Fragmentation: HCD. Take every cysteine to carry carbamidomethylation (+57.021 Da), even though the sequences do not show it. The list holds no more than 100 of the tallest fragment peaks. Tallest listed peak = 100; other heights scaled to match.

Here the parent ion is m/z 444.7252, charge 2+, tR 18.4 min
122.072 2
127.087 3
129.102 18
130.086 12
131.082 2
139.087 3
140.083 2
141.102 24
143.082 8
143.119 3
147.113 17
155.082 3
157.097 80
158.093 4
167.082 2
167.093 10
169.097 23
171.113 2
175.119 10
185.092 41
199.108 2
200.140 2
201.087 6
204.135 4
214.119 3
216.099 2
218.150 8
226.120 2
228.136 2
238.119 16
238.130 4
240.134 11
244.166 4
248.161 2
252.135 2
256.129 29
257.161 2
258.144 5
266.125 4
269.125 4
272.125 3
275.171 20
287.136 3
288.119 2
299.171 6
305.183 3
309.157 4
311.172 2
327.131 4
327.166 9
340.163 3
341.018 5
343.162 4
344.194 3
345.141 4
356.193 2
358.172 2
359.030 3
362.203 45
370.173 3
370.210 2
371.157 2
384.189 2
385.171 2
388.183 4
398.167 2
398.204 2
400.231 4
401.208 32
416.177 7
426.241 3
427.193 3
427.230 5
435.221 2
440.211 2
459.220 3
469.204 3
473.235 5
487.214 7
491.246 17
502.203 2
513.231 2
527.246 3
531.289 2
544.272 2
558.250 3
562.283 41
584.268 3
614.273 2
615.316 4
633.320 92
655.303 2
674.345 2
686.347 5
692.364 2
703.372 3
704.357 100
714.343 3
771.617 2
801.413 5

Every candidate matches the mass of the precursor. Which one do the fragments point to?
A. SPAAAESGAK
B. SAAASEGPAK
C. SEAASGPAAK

It is A, SPAAAESGAK. Matched b and y ions per candidate: 16 for A, 5 for B and 5 for C.

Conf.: very strong, 99%
Ion assignments: y8 at 704.357; y7 at 633.320; a2 at 157.097; y4 at 362.203; y6 at 562.283; b2 at 185.092; y9^2+ at 401.208; b3 at 256.129; internal-PA-CO at 141.102; internal-PA at 169.097; y3 at 275.171; y1-H2O at 129.102; y5 at 491.246; y1 at 147.113; b3-H2O at 238.119; y1-NH3 at 130.086; internal-PAA at 240.134; b4 at 327.166; y2 at 218.150; internal-AA at 143.082; a4 at 299.171; internal-AE at 201.087; y8-H2O at 686.347; y5-H2O at 473.235; y9 at 801.413; y3-NH3 at 258.144; b4-H2O at 309.157; internal-AESG at 345.141; internal-AAAE at 343.162; y4-H2O at 344.194; internal-AAA at 214.119; internal-AAE at 272.125; b6 at 527.246; internal-PAAAE at 440.211; a5 at 370.210; internal-SGA at 216.099; internal-PAAA at 311.172; b2-H2O at 167.082; y6-H2O at 544.272; y3-H2O at 257.161; internal-AES at 288.119; a3 at 228.136; b5 at 398.204; y2-H2O at 200.140; b7 at 614.273